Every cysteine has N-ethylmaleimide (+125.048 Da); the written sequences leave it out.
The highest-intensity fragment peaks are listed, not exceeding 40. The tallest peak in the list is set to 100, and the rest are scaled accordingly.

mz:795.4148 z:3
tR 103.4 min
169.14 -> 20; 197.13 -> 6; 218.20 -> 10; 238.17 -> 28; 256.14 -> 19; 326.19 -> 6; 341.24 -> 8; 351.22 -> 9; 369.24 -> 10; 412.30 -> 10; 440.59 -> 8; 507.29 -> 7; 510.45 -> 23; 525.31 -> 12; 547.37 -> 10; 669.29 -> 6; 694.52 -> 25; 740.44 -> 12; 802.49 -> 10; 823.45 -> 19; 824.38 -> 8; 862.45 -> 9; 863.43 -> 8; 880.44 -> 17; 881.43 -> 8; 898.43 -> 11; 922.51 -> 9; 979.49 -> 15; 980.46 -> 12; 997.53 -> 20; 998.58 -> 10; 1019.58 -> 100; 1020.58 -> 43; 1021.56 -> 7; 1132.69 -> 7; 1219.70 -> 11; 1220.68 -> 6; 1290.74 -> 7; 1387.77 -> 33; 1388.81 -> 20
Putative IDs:
1) [+42.0106]-ASGPGLNTTGVPASLPVEFTIDAK | toss-up
Precursor neutral mass: 2383.223 Da
Peak identities:
169.14 -> 20 unassigned; 197.13 -> 6 unassigned; 218.20 -> 10 y(2); 238.17 -> 28 unassigned; 256.14 -> 19 unassigned; 326.19 -> 6 unassigned; 341.24 -> 8 unassigned; 351.22 -> 9 unassigned; 369.24 -> 10 unassigned; 412.30 -> 10 b(5) or y(7)^2; 440.59 -> 8 unassigned; 507.29 -> 7 b(6)-H2O; 510.45 -> 23 y(9)^2; 525.31 -> 12 b(6); 547.37 -> 10 y(5); 669.29 -> 6 unassigned; 694.52 -> 25 y(13)^2 or y(6); 740.44 -> 12 b(8); 802.49 -> 10 unassigned; 823.45 -> 19 unassigned; 824.38 -> 8 unassigned; 862.45 -> 9 unassigned; 863.43 -> 8 unassigned; 880.44 -> 17 b(10)-H2O; 881.43 -> 8 unassigned; 898.43 -> 11 b(10); 922.51 -> 9 y(8); 979.49 -> 15 b(11)-H2O; 980.46 -> 12 unassigned; 997.53 -> 20 b(11); 998.58 -> 10 b(11) iso1; 1019.58 -> 100 y(9); 1020.58 -> 43 y(9) iso1; 1021.56 -> 7 unassigned; 1132.69 -> 7 y(10); 1219.70 -> 11 y(11); 1220.68 -> 6 y(11) iso1; 1290.74 -> 7 y(12); 1387.77 -> 33 y(13); 1388.81 -> 20 y(13) iso1

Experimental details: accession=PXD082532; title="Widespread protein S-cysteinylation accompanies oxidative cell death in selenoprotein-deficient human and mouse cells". The study covers Homo sapiens and Mus musculus. The sample: extract: in-gel tryptic digest. The protease here was trypsin. Which instrument and fragmentation? Orbitrap Fusion Lumos and HCD. Fragment m/z values are accurate only to about 0.5.